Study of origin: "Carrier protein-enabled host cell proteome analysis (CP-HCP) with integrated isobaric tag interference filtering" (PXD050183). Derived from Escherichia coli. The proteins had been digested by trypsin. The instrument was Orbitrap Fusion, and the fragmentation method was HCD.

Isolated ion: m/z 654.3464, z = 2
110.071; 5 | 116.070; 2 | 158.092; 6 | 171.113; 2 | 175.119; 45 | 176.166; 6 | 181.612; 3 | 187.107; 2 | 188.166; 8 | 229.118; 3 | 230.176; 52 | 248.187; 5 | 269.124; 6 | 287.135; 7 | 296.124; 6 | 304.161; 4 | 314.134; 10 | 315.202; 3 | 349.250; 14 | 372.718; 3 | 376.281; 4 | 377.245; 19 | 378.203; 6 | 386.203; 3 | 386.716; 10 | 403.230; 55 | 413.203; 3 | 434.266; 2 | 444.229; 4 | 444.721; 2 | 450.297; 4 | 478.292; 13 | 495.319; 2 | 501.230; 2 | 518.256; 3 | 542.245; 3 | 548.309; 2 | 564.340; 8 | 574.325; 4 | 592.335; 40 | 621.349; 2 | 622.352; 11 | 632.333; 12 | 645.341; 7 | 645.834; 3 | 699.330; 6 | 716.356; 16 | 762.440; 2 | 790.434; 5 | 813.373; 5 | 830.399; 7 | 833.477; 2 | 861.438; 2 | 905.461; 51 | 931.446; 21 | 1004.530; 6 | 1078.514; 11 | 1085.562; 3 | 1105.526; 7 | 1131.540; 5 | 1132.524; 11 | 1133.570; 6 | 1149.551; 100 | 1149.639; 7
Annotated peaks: {"y1+ +R": 175.12, "y2+ +E": 304.16, "y3+ +V": 403.23, "y4+ +D": 518.26, "y6+ +PT": 716.36, "y7+ +N": 830.40, "y8+ +T": 931.45, "b1+ +[+229.1629]-F": 377.25, "b2+ +T": 478.29, "b3+ +N": 592.34, "b5+ +PT": 790.43, "b6+ +D": 905.46, "b7+ +V": 1004.53, "b8+ +E": 1133.57, "y1-NH3+": 158.09, "y2-NH3+": 287.14, "y3-NH3+": 386.20, "y4-NH3+": 501.23, "y6-NH3+": 699.33, "y7-NH3+": 813.37, "b3-H2O+": 574.33, "a1+": 349.25, "a2+": 450.30, "a3+": 564.34, "a5+": 762.44, "p-H2O++": 645.34, "p-NH3++": 645.83, "int. VE": 229.12, "int. PTD-H2O": 296.12, "int. PTD": 314.13, "int. PTDV": 413.20, "int. PTDVE": 542.25}
Peptide candidates:
1. [+229.1629]-FTNPTDVER - 99%
Modified residues: a TMT 6/10/11-plex tag on the N-terminus | Organism: Escherichia coli | Precursor neutral mass: 1306.678 Da | Termini: one end was not made by the enzyme | Order not shown by the fragments: P4-T5